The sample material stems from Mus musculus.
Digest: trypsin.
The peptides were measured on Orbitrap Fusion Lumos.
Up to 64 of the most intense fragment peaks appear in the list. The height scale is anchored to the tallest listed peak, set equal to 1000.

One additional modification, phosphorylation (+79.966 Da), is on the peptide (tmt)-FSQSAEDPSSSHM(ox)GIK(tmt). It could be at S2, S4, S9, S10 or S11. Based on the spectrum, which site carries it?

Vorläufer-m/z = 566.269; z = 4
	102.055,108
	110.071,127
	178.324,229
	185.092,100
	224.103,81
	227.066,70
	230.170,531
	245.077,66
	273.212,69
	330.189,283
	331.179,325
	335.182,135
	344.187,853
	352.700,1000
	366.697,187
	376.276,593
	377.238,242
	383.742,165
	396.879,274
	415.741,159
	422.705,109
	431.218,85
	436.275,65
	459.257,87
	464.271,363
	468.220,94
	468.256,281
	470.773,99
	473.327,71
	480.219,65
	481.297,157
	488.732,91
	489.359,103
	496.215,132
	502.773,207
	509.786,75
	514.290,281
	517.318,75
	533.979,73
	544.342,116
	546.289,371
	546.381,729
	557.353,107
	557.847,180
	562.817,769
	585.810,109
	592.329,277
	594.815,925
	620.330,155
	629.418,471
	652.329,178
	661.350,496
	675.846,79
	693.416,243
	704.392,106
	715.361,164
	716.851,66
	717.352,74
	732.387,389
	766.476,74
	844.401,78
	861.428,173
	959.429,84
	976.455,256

Assigned site S4: (tmt)-FSQS(ph)AEDPSSSHM(ox)GIK(tmt). The modification must be on S4, not on S2, to fit b2 at 464.271 and b3 at 592.329. On the basis of y9 3+ at 396.879, y8 2+ at 546.289 and y9 2+ at 594.815, the site that fits is S4, not S9. y9 3+ at 396.879, y8 2+ at 546.289 and y9 2+ at 594.815 will fit S4 but will not fit S10.

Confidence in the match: 0.99
Interpreted peaks: [(102.055, "imm(E)"), (110.071, "imm(H)"), (185.092, "PS internal"), (227.066, "ED-H2O internal"), (230.170, "whole tag"), (245.077, "ED internal"), (376.276, "y1"), (377.238, "b1"), (383.742, "y5-CH4SO 2+"), (396.879, "y9 3+"), (415.741, "y5 2+"), (436.275, "a2"), (459.257, "y6 2+"), (464.271, "b2"), (470.773, "y7-CH4SO 2+"), (489.359, "y2"), (496.215, "PSSSH internal"), (502.773, "y7 2+"), (514.290, "y8-CH4SO 2+"), (546.289, "y8 2+"), (546.381, "y3"), (562.817, "y9-CH4SO 2+"), (585.810, "y9-H2O 2+"), (592.329, "b3"), (594.815, "y9 2+"), (620.330, "y10-CH4SO 2+"), (629.418, "y4-CH4SO"), (652.329, "y10 2+"), (661.350, "b4-H3PO4"), (693.416, "y4"), (716.851, "y11 2+"), (717.352, "y11 2+ iso1"), (732.387, "b5-H3PO4"), (766.476, "y5-CH4SO"), (861.428, "b6-H3PO4"), (976.455, "b7-H3PO4")]